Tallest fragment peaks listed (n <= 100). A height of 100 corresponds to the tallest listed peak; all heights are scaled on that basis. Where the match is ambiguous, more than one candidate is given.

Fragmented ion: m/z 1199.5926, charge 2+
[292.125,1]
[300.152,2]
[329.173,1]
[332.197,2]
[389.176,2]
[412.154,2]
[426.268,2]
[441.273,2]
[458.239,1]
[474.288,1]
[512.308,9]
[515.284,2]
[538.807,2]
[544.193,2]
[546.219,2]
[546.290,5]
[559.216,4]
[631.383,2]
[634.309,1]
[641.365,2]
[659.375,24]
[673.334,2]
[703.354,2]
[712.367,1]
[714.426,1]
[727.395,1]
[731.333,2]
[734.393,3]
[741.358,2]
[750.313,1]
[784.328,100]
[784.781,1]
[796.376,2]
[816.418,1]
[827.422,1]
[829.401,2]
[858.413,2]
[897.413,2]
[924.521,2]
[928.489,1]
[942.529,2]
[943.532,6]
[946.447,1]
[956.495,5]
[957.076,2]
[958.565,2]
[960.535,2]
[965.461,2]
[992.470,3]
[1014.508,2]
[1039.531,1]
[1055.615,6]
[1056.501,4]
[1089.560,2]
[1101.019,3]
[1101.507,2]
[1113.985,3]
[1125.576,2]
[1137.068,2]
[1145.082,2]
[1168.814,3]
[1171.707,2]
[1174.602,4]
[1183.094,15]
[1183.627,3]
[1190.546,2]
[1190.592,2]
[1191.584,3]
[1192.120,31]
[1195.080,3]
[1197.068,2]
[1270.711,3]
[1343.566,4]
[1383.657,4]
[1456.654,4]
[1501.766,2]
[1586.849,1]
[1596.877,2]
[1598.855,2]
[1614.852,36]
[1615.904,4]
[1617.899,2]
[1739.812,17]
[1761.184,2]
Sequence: no confident match
Precursor neutral mass: 2397.171 Da

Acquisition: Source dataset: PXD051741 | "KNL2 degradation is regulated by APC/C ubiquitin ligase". In terms of species, the sample is from Arabidopsis thaliana. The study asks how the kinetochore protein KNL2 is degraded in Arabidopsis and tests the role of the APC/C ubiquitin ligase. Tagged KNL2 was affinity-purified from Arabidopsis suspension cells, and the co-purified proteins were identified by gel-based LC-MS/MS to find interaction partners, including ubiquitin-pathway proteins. Sample conditions: extract: IgG bead affinity purification, in-gel tryptic digest. Protease for the digest: trypsin. Data were collected on maXis.